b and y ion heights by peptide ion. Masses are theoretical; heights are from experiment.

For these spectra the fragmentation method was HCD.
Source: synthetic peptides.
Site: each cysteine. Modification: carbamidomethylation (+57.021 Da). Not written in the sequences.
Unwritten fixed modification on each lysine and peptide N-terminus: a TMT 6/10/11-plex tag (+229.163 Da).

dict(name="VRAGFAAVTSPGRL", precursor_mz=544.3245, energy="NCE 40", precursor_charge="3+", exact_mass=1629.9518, msms=[(132.10, 26, "y1"), (221.64, 9, "y4²⁺"), (243.17, 9, "b2²⁺"), (288.20, 7, "y2"), (307.20, 13, "b4²⁺"), (329.24, 26, "b1"), (380.74, 25, "b5²⁺"), (416.26, 41, "b6²⁺"), (442.28, 55, "y4"), (451.77, 82, "b7²⁺"), (485.34, 8, "b2"), (501.31, 80, "b8²⁺"), (529.31, 49, "y5"), (551.83, 46, "b9²⁺"), (595.35, 51, "b10²⁺"), (630.36, 100, "y6"), (672.39, 21, "b12²⁺"), (729.43, 47, "y7"), (760.47, 8, "b5"), (800.46, 37, "y8"), (831.50, 26, "b6"), (871.50, 14, "y9"), (902.54, 39, "b7")])

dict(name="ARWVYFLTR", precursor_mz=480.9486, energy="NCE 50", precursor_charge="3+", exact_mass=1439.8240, msms=[(175.12, 100, "y1"), (229.16, 45, "b2²⁺"), (276.17, 18, "y2"), (301.21, 31, "b1"), (322.20, 14, "b3²⁺"), (371.73, 20, "b4²⁺"), (389.25, 17, "y3"), (453.26, 14, "b5²⁺"), (457.31, 13, "b2"), (536.32, 22, "y4"), (643.39, 4, "b3"), (699.38, 20, "y5"), (742.46, 7, "b4"), (798.45, 5, "y6"), (905.52, 4, "b5"), (984.53, 3, "y7")])

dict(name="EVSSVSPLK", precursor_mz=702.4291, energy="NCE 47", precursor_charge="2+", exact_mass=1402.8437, msms=[(359.21, 100, "b1"), (376.28, 52, "y1"), (458.28, 25, "b2"), (489.36, 6, "y2"), (545.31, 24, "b3"), (586.41, 27, "y3"), (632.35, 33, "b4"), (673.44, 15, "y4"), (731.41, 11, "b5"), (772.51, 2, "y5"), (818.45, 9, "b6"), (859.55, 1, "y6"), (946.58, 2, "y7")])

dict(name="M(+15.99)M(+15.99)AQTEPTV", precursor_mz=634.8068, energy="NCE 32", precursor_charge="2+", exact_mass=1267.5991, msms=[(219.13, 22, "y2"), (316.19, 100, "y3"), (377.21, 3, "b1"), (445.23, 2, "y4"), (524.24, 6, "b2"), (595.28, 8, "b3"), (723.34, 16, "b4"), (824.38, 13, "b5"), (953.43, 72, "b6")])

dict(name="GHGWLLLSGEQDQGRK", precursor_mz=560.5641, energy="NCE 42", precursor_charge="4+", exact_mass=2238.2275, msms=[(212.63, 24, "b2²⁺"), (241.14, 13, "b3²⁺"), (287.19, 10, "b1"), (295.20, 3, "y3²⁺"), (334.18, 100, "b4²⁺"), (359.23, 64, "y4²⁺"), (376.28, 39, "y1"), (390.72, 46, "b5²⁺"), (416.75, 4, "y5²⁺"), (424.25, 28, "b2"), (447.26, 4, "b6²⁺"), (480.77, 13, "y6²⁺"), (481.27, 91, "b3"), (545.30, 6, "y7²⁺"), (573.81, 23, "y8²⁺"), (617.32, 64, "y9²⁺"), (640.35, 8, "b10²⁺"), (667.35, 41, "b4"), (673.86, 39, "y10²⁺"), (717.46, 4, "y4"), (730.41, 20, "y11²⁺"), (780.44, 16, "b5"), (786.95, 3, "y12²⁺"), (832.48, 2, "y5"), (893.52, 3, "b6"), (1233.64, 3, "y9")])

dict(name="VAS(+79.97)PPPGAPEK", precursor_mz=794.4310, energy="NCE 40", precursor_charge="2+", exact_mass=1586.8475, msms=[(329.24, 70, "b1"), (376.28, 60, "y1"), (400.28, 38, "b2"), (414.24, 3, "y6²⁺"), (462.77, 17, "y7²⁺"), (505.32, 8, "y2"), (511.30, 6, "y8²⁺"), (567.27, 5, "b3"), (602.37, 100, "y3"), (673.41, 14, "y4"), (730.43, 12, "y5"), (827.48, 43, "y6"), (924.54, 58, "y7"), (1021.59, 25, "y8")])